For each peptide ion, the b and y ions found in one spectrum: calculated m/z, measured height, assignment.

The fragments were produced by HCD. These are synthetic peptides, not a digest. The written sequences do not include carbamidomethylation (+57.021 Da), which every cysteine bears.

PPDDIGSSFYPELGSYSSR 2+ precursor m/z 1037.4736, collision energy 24
175.119 8 y1
310.140 12 b3
425.167 56 b4
538.251 26 b5
595.272 8 b6
656.300 23 y6
682.304 8 b7
769.384 20 y7
916.405 10 b9
988.947 35 y18++
995.479 100 y9
1079.468 31 b10
1158.543 31 y10
1305.563 23 b12
1305.611 23 y11
1392.643 15 y12
1479.675 12 y13
1536.697 36 y14
1649.781 18 y15

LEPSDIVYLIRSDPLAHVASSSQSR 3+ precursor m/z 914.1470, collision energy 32
175.119 21 y1
243.134 40 b2
477.242 7 y4
479.739 33 y9++
515.257 23 y10++
564.274 8 y5
620.326 84 y12++
651.306 31 y6
722.343 100 y7
821.411 63 y8
855.948 9 y16++
912.490 25 y17++
958.470 25 y9
960.515 13 b17++
994.021 50 y18++
1029.507 28 y10
1030.546 16 b9
1043.556 38 y19++
1100.098 19 y20++
1157.611 25 y21++
1201.127 21 y22++
1239.644 36 y12
1249.654 94 y23++
1501.790 18 b13

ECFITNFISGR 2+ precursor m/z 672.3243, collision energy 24
175.119 1 y1
232.140 7 y2
290.081 29 b2
319.172 29 y3
397.711 1 y7++
432.257 19 y4
437.149 21 b3
454.253 1 y8++
527.788 4 y9++
550.233 6 b4
579.325 18 y5
607.803 5 y10++
651.281 3 b5
693.368 33 y6
765.324 1 b6
794.416 100 y7
907.500 35 y8
912.392 2 b7
1025.476 1 b8
1054.568 43 y9

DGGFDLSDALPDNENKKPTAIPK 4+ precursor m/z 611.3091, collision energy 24
147.113 1 y1
173.056 6 b2
230.077 8 b3
244.166 6 y2
313.697 1 y6++
357.250 1 y3
377.146 4 b4
413.907 1 y11+++
428.287 1 y4
441.792 1 y8++
484.600 22 y13+++
492.173 3 b5
498.814 1 y9++
522.295 3 y14+++
545.974 1 y15+++
584.316 3 y16+++
605.257 3 b6
613.327 11 y17+++
620.356 2 y11++
626.387 2 y6
651.021 7 y18+++
677.870 2 y12++
689.364 15 y19+++
692.289 1 b7
726.396 100 y13++
738.386 6 y20+++
754.482 1 y7
757.394 5 y21+++
776.401 1 y22+++
782.938 8 y14++
807.316 4 b8
818.457 6 y15++
875.970 6 y16++
878.353 13 b9
919.486 10 y17++
976.028 1 y18++
991.437 1 b10
1033.542 1 y19++
1451.785 1 y13

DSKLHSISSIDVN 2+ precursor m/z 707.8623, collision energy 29
133.061 15 y1
232.129 8 y2
347.156 4 y3
444.245 4 b4
460.240 4 y4
478.246 6 b9++
534.788 10 b10++
581.304 13 b5
592.301 100 b11++
641.836 14 b12++
668.336 5 b6
781.420 15 b7
868.452 5 b8
955.484 7 b9
1068.568 10 b10
1183.595 25 b11
1282.664 6 b12

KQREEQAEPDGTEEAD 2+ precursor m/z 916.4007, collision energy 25
205.082 2 y2
334.124 2 y3
413.262 2 b3
463.167 4 y4
542.305 3 b4
606.286 6 b10++
621.236 19 y6
671.347 6 b5
685.321 8 b12++
749.842 31 b13++
799.406 9 b6
814.363 70 b14++
833.316 69 y8
849.882 100 b15++
852.353 6 y15++
870.443 11 b7
962.359 7 y9
999.485 76 b8
1033.396 4 y10
1211.565 25 b10

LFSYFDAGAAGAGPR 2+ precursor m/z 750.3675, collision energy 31
175.119 32 y1
261.160 65 b2
272.172 16 y2
329.193 13 y3
348.192 40 b3
457.252 26 y5
495.244 11 y11++
511.255 8 b4
528.289 23 y6
599.326 25 y7
656.347 82 y8
727.385 62 y9
842.411 100 y10
989.480 88 y11
1152.543 37 y12
1239.575 55 y13